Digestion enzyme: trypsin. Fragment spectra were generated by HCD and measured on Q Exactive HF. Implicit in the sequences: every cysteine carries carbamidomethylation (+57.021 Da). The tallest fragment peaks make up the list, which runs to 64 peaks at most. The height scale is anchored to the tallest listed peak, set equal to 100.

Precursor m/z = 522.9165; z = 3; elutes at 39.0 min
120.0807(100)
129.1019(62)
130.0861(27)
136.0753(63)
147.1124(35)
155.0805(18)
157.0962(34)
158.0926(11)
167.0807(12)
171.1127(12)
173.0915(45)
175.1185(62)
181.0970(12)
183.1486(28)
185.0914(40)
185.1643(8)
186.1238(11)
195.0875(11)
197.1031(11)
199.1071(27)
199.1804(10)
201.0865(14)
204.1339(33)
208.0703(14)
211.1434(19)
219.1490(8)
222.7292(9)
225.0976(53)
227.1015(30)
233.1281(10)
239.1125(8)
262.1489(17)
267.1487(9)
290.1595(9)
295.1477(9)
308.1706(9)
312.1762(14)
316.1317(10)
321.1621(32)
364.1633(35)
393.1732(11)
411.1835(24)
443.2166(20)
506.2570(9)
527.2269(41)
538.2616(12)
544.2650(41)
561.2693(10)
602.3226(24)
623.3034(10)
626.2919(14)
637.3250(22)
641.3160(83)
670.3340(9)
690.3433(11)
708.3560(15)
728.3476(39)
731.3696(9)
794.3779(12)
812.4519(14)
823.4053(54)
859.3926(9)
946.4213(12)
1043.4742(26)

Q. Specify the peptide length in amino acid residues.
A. Peptide length = 14 residues.

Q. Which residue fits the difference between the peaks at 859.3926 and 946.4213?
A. Gap 87.0287: serine (S), residue mass 87.0320.

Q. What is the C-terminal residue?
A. R, that is, arginine.

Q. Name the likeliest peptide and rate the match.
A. LPSPEPSMSPTMHR
Match probability: 99%

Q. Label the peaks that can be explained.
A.
158.0926 → y(1)-NH3
175.1185 → y(1)
183.1486 → a(2)
211.1434 → b(2)
295.1477 → y(2)-NH3
312.1762 → y(2)
316.1317 → internal PSM
321.1621 → y(5)^2
411.1835 → internal PSPE
443.2166 → y(3)
506.2570 → b(5)-H2O
544.2650 → y(4)
623.3034 → y(5)-H2O
641.3160 → y(5)
690.3433 → b(7)-H2O
708.3560 → b(7)
728.3476 → y(6)
859.3926 → y(7)
946.4213 → y(8)
1043.4742 → y(9)

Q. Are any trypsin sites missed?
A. None.

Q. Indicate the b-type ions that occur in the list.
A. b2 and b7.

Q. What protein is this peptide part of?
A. Centriolar coiled-coil protein of 110 kDa (Ccp110, Q7TSH4), residues 362 to 375.

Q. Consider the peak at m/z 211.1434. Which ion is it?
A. The peak at m/z 211.1434 belongs to b(2), i.e. the first 2 residues (LP), charge 1+.